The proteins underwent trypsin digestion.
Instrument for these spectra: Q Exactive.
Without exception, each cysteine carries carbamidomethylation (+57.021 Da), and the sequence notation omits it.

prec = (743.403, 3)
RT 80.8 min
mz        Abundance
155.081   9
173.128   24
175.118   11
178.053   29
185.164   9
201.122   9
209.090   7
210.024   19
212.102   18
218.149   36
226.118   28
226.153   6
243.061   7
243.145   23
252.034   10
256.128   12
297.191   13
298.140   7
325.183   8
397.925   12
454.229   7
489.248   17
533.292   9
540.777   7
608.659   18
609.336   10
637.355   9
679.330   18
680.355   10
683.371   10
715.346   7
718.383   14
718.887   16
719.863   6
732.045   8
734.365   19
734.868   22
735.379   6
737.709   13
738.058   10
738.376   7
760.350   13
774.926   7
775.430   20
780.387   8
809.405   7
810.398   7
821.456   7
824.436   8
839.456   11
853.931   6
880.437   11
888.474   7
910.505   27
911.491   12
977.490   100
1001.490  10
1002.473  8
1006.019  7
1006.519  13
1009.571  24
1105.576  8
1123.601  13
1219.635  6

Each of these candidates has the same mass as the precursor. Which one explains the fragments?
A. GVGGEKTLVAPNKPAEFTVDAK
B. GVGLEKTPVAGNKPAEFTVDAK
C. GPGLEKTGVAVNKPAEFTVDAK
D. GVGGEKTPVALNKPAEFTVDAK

(C)
The matched b and y ions number 13 for A, 13 for B, 20 for C and 13 for D.

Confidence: firm, 99%
Annotation: 155.081 (b2), 201.122 (y2-NH3), 212.102 (b3), 218.149 (y2), 226.153 (internal KP), 243.145 (internal NK), 297.191 (a4), 298.140 (internal PAE), 325.183 (b4), 454.229 (b5), 489.248 (y9++), 533.292 (y5), 680.355 (y6), 683.371 (b7), 774.926 (b16++), 809.405 (y7), 821.456 (b9-H2O), 839.456 (b9), 880.437 (y8), 910.505 (b10), 977.490 (y9), 1006.019 (b20++), 1006.519 (b20++ M+1), 1009.571 (b11), 1105.576 (y10), 1123.601 (b12), 1219.635 (y11)